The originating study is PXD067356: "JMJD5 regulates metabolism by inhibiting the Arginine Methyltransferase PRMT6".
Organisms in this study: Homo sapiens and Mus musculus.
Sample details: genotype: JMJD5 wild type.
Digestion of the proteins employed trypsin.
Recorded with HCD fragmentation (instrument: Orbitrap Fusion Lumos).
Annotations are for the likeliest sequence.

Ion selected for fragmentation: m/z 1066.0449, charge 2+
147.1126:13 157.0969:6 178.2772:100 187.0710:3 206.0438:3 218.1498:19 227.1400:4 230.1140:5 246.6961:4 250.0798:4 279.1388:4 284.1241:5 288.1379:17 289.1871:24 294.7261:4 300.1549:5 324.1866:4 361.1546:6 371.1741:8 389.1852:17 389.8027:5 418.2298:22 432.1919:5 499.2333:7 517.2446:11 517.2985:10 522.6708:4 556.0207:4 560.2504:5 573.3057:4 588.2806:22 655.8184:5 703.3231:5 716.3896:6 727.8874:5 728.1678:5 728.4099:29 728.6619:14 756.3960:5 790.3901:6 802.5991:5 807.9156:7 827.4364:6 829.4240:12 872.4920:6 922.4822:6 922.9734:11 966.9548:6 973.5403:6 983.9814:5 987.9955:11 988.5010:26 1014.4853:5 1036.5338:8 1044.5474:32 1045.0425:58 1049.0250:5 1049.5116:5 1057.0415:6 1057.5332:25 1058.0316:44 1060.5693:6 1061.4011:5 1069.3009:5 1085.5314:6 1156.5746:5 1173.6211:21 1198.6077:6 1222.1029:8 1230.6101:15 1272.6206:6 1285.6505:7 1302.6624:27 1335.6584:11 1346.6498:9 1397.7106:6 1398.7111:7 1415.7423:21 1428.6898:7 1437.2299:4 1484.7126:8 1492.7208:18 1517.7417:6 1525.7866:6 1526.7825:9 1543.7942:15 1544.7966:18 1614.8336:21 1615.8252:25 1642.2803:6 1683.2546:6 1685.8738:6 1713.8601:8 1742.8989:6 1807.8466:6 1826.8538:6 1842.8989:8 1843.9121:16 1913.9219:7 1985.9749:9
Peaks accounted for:
mz,ion
147.11,y1
157.10,b1
218.15,y2
288.14,b2
289.19,y3
300.15,internal AVE
361.15,internal MTQ
371.17,b3-18
389.19,b3
418.23,y4
432.19,internal MTQA
499.23,b4-18
517.24,b4
517.30,y5
588.28,b5
716.39,y7
807.92,y15^2+
829.42,b7
872.49,y8
922.48,y17^2+
973.54,y9
983.98,b18-18^2+
988.00,y18^2+
988.50,y18^2+ iso1
1057.04,precursor-18^2+
1057.53,precursor-17^2+
1058.03,precursor-17^2+ iso1
1173.62,y11
1285.65,y12-17
1302.66,y12
1398.71,y13-17
1415.74,y13
1525.79,y14-18
1526.78,y14-17
1543.79,y14
1544.80,y14 iso1
1614.83,y15
1615.83,y15 iso1
1713.86,b15
1742.90,y16
1842.90,b16
1843.91,b16 iso1
1913.92,b17
Rank 1: [Carbamyl]-LMTQAQLEEATRQAVEAAK
Confidence: highly likely, 90%
Alternatives: none found
Modified residues: carbamylation on the N-terminus
Theoretical neutral mass: 2130.0739 Da
Error: +0.6 ppm
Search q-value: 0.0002
Protein: Small ribosomal subunit protein mS22 (MRPS22, P82650)
Order not shown by the fragments: E9-A10, Q13-A14